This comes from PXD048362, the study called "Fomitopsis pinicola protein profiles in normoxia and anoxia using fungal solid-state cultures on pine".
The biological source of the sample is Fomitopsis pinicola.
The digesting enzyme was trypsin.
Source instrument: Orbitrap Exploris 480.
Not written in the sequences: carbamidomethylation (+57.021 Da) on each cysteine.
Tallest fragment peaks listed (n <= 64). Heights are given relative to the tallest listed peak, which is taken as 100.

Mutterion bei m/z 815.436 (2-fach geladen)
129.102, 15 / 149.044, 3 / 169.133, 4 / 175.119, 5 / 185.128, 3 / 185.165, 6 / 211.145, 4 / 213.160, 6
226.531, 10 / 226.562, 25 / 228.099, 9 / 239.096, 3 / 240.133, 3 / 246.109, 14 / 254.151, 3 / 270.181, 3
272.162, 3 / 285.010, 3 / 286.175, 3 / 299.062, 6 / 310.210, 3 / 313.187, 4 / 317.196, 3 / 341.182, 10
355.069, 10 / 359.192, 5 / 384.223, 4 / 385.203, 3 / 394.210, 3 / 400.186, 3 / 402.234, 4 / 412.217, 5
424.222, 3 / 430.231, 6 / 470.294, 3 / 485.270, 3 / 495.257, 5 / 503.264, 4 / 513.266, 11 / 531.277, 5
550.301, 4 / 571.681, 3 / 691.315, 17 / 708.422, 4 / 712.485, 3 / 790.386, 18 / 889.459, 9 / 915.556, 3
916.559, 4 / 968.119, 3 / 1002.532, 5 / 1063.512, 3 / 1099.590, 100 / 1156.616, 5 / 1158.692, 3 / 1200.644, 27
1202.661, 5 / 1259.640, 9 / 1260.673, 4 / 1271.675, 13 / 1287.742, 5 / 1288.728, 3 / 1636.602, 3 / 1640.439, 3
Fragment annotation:
- y1 +R, 175.12
- y3 +AA, 317.20
- y5 +GE, 503.26
- y7 +GM, 691.32
- y8 +V, 790.39
- y9 +V, 889.46
- y10 +L, 1002.53
- y11 +P, 1099.59
- y11²⁺, 550.30
- y12 +T, 1200.64
- y13 +A, 1271.68
- b3 +SGT, 246.11
- b4 +L, 359.19
- b5 +A, 430.23
- b6 +T, 531.28
- b3-H2O, 228.10
- b4-H2O, 341.18
- b5-H2O, 412.22
- b6-H2O, 513.27
- a5, 402.23
- int(LA), 185.13
- int(LV-CO), 185.17
- int(PL), 211.15
- int(LV), 213.16
- int(GTL-H2O), 254.15
- int(GTL), 272.16
- int(TLA), 286.18
- int(PLV), 310.21
Hits:
1. SGTLATPLVVGMGEAAR	high
Modifications: none; Formula: C69H120N20O23S; Theoretical neutral mass: 1628.8556 Da; Intensity explained: 63%; Cleavages seen: 11 of 16; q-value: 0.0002; Order not fixed by the main ion series: S1-T3, G11-M12, G13-E14